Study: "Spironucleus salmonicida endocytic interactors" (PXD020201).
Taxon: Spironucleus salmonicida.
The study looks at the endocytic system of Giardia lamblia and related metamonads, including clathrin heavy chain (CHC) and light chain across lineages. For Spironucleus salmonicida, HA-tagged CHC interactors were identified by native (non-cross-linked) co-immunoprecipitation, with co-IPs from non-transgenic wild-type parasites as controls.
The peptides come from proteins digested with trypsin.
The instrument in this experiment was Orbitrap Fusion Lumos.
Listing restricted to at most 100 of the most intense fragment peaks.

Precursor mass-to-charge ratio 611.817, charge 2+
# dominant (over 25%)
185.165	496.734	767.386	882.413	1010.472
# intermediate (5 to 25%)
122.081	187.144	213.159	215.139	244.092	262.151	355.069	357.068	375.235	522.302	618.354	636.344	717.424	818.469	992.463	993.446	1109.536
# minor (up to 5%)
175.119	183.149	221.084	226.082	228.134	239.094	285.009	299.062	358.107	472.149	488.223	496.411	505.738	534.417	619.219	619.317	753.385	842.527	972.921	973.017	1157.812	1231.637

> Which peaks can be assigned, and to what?
y1 175.119; y2 262.151; y3 375.235; y4 522.302; y5 636.344; y6 767.386; y7 882.413; y8 1010.472; y8^2+ 505.738; y9 1109.536; b2 213.159; y5-17 619.317; y8-18 992.463; y8-17 993.446; y8-18^2+ 496.734; a2 185.165; internal-VQ 228.134; internal-QD 244.092

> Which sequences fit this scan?
LVQDMNFISR, probability 0.99

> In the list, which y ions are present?
y1, y2, y3, y4, y5, y6, y7, y8 and y9.

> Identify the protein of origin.
Dynein heavy chain (SS50377_18281, V6LE55), residues 3285 to 3294.

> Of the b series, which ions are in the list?
b2.

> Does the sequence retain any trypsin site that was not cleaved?
No, none.